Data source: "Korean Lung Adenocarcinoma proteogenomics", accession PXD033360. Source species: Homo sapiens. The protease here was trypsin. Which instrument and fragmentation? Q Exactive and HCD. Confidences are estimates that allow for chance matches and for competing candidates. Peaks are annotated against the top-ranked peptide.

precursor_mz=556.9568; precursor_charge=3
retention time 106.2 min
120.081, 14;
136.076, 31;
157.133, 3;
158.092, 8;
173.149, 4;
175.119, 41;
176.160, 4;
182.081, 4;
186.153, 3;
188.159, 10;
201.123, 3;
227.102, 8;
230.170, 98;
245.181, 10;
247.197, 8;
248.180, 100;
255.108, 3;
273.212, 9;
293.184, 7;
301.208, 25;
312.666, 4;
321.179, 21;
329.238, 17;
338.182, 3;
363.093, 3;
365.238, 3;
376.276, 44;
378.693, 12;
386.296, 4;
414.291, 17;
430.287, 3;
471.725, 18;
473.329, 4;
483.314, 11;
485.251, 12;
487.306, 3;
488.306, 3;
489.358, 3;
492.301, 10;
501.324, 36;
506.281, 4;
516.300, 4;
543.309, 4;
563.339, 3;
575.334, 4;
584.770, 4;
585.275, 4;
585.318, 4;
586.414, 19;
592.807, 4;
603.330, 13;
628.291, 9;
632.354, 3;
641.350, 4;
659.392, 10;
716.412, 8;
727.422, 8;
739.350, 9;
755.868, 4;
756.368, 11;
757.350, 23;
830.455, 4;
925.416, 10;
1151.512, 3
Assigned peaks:
175.12	y1+
338.18	y2+
485.25	y3+
641.35	y4+
321.18	y4++
378.69	y5++
471.73	y7++
584.77	y9++
628.29	y10++
301.21	b1+
414.29	b2+
501.32	b3+
727.42	b5+
592.81	b9++
158.09	y1-NH3+
312.67	y4-NH3++
739.35	y5-NH3+
925.42	y7-NH3+
1151.51	y9-NH3+
483.31	b3-H2O+
273.21	a1+
386.30	a2+
473.33	a3+
201.12	internal IS
227.10	internal PE
120.08	imm F
136.08	imm Y
230.17	intact tag
585.28	y9++ isotope
Top hit: [TMT6plex]-AISPEGEDRFYR (near certain)
Modifications: a TMT 6/10/11-plex tag on the N-terminus; Chemical formula: C71[13C]4H114N19[15N]O23; Precursor error: +0.9 ppm; Bonds covered: 9 of 11; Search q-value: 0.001; Source protein: Rho GTPase-activating protein 32 (ARHGAP32, A7KAX9); Position in protein: 1818-1829; Taxon: Homo sapiens; Order not shown by the fragments: P4-E5, G6-E7